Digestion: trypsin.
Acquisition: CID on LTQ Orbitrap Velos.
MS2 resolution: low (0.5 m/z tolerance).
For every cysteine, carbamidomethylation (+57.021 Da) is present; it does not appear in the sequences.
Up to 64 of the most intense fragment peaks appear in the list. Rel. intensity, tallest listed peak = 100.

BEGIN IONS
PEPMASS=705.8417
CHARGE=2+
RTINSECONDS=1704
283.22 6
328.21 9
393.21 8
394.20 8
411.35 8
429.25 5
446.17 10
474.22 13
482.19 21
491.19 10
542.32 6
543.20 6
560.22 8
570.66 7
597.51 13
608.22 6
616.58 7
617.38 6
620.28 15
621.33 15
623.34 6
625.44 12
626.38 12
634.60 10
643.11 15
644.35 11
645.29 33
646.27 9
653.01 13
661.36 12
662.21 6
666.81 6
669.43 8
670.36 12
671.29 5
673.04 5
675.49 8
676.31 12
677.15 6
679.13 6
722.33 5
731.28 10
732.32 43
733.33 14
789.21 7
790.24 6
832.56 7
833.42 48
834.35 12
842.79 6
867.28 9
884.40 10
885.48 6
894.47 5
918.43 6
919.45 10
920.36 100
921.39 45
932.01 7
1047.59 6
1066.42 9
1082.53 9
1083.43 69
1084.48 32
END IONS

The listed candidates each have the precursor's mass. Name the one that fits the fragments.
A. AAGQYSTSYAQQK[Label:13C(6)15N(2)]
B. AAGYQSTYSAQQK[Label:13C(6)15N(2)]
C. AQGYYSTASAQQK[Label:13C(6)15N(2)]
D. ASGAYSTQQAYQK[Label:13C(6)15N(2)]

A; AAGQYSTSYAQQK[Label:13C(6)15N(2)].

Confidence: 99%
Peak annotations:
mz,ion
283.22,y2
328.21,b4
393.21,y3-H2O
394.20,y3-NH3
474.22,b5-NH3
482.19,y4
491.19,b5
542.32,y9^2+
560.22,b6-H2O
645.29,y5
646.27,y5 13C
661.36,y12-H2O^2+ or b7-H2O
670.36,y12^2+
679.13,b7
732.32,y6
733.33,y6 13C
833.42,y7
834.35,y7 13C
920.36,y8
921.39,y8 13C
1066.42,y9-NH3
1083.43,y9
1084.48,y9 13C